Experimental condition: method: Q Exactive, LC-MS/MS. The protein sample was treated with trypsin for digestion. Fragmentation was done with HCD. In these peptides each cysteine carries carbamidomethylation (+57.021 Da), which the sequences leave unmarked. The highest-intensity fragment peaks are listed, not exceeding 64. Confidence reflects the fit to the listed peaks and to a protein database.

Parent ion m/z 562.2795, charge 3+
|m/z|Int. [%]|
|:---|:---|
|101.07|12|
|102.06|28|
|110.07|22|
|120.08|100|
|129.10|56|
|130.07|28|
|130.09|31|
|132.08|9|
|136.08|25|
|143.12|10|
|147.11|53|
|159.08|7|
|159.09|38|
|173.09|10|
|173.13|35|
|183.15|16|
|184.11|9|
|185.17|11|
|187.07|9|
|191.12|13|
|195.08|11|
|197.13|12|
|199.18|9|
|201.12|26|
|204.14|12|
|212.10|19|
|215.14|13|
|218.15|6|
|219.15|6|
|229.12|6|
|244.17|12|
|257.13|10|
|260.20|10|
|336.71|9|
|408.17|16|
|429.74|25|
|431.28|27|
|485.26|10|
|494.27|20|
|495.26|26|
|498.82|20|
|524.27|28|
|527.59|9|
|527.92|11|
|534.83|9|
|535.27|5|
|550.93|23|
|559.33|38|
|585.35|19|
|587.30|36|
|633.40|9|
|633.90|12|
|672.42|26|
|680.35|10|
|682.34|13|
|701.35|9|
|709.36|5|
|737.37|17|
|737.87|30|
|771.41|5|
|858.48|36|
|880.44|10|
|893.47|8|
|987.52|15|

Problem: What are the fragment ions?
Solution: y1-18 129.10; y1 147.11; y5 559.33; imm W 159.09; y10^2+ 587.30; y8 858.48; y1-17 130.09; y13^2+ M+1 737.87; y14^3+ 524.27; imm E 102.06; y4 431.28; y6 672.42; y8^2+ 429.74; y9^2+ 494.27; b2 212.10; y13^2+ 737.37; y9 987.52; y2 204.14; imm Q 101.07; b2-17 195.08; y9-18^2+ 485.26; y11^2+ 680.35; y6^2+ 336.71; a2 184.11

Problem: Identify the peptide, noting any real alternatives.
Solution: NPGGWWEGELQARGK
Estimated confidence: 0.99